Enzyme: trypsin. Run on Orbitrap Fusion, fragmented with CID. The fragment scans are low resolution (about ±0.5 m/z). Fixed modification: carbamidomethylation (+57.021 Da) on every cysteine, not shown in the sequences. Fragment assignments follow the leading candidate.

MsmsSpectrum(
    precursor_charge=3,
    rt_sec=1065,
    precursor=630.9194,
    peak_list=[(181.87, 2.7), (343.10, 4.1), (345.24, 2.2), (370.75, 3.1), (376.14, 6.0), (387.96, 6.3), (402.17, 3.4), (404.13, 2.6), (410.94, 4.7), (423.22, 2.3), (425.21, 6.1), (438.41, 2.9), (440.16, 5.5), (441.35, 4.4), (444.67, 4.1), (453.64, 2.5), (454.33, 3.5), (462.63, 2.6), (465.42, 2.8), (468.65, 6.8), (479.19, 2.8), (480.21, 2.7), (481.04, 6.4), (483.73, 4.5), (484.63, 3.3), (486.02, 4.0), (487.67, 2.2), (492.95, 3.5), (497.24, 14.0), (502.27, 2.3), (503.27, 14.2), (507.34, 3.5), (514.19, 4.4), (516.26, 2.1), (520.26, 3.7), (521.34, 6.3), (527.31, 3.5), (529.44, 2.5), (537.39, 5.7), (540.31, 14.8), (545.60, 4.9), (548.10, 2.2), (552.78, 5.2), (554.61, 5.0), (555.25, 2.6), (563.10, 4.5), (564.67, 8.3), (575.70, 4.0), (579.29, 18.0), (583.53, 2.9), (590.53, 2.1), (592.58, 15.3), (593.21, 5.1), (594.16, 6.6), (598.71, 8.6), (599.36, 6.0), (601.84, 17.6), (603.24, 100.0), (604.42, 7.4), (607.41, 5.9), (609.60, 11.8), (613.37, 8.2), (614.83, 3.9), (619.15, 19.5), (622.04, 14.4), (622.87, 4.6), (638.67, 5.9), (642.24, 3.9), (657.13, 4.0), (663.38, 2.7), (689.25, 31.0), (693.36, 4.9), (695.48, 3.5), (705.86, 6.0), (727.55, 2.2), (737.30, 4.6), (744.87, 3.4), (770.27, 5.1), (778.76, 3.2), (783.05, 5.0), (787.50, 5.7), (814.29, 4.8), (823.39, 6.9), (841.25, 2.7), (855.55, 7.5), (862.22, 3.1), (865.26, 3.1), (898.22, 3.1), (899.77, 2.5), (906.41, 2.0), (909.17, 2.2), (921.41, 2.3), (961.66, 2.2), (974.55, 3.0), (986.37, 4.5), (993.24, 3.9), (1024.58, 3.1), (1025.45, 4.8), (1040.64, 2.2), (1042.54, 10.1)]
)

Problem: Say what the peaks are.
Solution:
  579.29 y5
  1042.54 y10
  601.84 y11^2+ +C
  404.13 b3 +SCR
  689.25 b6 +EGV
  906.41 b8 +CG
  497.24 b9^2+ +S

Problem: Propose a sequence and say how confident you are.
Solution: SCREGVCGSDGM(ox)NM(ox)NGK
How sure: 99%

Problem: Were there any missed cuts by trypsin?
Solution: No cut occurred after R3, so the count is 1.

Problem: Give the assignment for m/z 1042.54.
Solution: m/z 1042.54, ion y10, the last 10 residues (GSDGMNMNGK), charge 1+.

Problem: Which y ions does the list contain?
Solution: y5, y10 and y11.